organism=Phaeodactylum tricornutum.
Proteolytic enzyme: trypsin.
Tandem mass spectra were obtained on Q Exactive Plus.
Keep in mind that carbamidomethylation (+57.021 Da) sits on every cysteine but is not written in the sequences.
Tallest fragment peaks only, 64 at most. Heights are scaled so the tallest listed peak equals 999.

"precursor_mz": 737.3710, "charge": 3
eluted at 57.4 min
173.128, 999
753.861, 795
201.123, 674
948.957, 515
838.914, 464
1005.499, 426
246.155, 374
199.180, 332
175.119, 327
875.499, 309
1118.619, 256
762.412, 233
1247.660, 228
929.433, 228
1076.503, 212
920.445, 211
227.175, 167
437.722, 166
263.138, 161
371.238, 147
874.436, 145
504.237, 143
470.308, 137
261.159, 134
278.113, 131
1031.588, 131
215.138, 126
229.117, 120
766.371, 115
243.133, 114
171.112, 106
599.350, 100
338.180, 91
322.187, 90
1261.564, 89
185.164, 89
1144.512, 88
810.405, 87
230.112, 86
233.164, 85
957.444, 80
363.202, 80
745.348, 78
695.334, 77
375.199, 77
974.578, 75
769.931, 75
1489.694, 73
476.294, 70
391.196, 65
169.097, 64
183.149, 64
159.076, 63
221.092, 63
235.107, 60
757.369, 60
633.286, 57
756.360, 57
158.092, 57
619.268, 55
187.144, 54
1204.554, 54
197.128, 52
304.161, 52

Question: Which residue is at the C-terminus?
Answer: R, arginine.

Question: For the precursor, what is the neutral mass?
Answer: 2209.091 Da. Working: subtract the proton mass 1.00728 from the m/z, then multiply by 3.

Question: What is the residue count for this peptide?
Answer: 20 residues long.

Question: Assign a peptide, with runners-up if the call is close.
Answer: TVLGYGLPATFTDVRDEEAR
Conf.: 90%

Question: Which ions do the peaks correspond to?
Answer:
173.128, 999 a2
753.861, 795 y13++
201.123, 674 b2
948.957, 515 y17++
838.914, 464 y15++
1005.499, 426 y18++
246.155, 374 y2
199.180, 332 ?
175.119, 327 y1
875.499, 309 ?
1118.619, 256 ?
762.412, 233 ?
1247.660, 228 ?
929.433, 228 ?
1076.503, 212 ?
920.445, 211 y16++
227.175, 167 ?
437.722, 166 y7++
263.138, 161 ?
371.238, 147 ?
874.436, 145 y7
504.237, 143 y4
470.308, 137 ?
261.159, 134 ?
278.113, 131 int. GYG
1031.588, 131 ?
215.138, 126 ?
229.117, 120 ?
766.371, 115 ?
243.133, 114 ?
171.112, 106 int. LG
599.350, 100 ?
338.180, 91 ?
322.187, 90 ?
1261.564, 89 ?
185.164, 89 ?
1144.512, 88 ?
810.405, 87 y14++
230.112, 86 ?
233.164, 85 ?
957.444, 80 ?
363.202, 80 ?
745.348, 78 y13-NH3++
695.334, 77 ?
375.199, 77 y3
974.578, 75 ?
769.931, 75 ?
1489.694, 73 y13-NH3
476.294, 70 ?
391.196, 65 int. LGYG
169.097, 64 int. PA
183.149, 64 ?
159.076, 63 ?
221.092, 63 int. GY
235.107, 60 ?
757.369, 60 ?
633.286, 57 int. PATFTD
756.360, 57 ?
158.092, 57 y1-NH3
619.268, 55 y5
187.144, 54 ?
1204.554, 54 ?
197.128, 52 ?
304.161, 52 ?